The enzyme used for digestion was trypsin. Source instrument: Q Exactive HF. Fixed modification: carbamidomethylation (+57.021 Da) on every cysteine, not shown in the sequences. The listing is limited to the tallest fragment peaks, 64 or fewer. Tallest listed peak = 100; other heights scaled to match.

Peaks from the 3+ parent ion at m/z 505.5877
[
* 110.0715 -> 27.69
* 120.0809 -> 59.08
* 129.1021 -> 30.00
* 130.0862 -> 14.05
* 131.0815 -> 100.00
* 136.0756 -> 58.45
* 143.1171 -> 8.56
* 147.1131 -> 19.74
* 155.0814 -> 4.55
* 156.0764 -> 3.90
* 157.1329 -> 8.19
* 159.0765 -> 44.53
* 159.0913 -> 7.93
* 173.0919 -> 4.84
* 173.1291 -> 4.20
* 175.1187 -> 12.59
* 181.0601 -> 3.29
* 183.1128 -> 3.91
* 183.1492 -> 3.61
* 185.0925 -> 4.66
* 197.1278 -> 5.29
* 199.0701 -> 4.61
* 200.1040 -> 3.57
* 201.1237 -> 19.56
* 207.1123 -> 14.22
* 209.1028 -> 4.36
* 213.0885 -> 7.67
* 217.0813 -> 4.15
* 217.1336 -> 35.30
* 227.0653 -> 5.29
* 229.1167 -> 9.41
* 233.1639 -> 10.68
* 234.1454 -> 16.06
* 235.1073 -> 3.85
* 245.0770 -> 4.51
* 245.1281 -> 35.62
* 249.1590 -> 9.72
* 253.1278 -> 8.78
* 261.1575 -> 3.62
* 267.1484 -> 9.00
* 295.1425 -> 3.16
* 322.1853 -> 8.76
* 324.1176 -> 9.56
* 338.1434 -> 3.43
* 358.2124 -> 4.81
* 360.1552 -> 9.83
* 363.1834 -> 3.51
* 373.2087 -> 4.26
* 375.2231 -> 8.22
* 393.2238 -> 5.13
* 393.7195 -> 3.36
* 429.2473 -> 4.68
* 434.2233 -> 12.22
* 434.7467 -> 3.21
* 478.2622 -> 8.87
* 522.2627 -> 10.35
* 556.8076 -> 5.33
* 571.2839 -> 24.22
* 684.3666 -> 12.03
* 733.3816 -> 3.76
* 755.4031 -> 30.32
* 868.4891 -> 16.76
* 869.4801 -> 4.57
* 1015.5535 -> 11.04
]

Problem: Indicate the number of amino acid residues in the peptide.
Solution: A total of 14 residues.

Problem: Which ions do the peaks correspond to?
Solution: 131.0815 (a2), 120.0809 (Imm-F), 159.0765 (b2), 245.1281 (int(PF)), 217.1336 (int(PF-CO)), 755.4031 (y7), 129.1021 (y1-H2O), 110.0715 (Imm-H), 571.2839 (y5), 147.1131 (y1), 868.4891 (y8), 234.1454 (y2), 130.0862 (y1-NH3), 434.2233 (y4), 684.3666 (y6), 1015.5535 (y9), 233.1639 (int(FI-CO)), 360.1552 (int(DPF)), 322.1853 (int(AIH)), 213.0885 (int(DP)), 556.8076 (y10++), 227.0653 (int(ED-H2O)), 393.2238 (int(AIHA)), 173.0919 (y3-H2O++), 358.2124 (int(PFI)), 429.2473 (int(PFIA)), 185.0925 (int(DP-CO)), 199.0701 (int(ES-H2O)), 245.0770 (int(ED)), 209.1028 (y4-NH3++), 217.0813 (int(ES)), 261.1575 (int(FI)), 363.1834 (y3), 338.1434 (int(HAE)), 434.7467 (y8++)

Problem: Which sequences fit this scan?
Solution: SAEDPFIAIHAESK 99%

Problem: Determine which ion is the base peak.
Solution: Ion: a2. m/z: 131.0815. Corresponds to the first 2 residues (SA), charge 1+, minus CO.

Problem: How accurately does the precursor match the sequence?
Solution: Taking 505.5877 as the calculated m/z, the error equals 0.0 ppm.

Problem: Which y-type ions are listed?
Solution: y1, y2, y3, y4, y5, y6, y7, y8, y9 and y10.

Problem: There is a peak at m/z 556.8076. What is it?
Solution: m/z 556.8076 corresponds to y10++, i.e. the last 10 residues (PFIAIHAESK), charge 2+.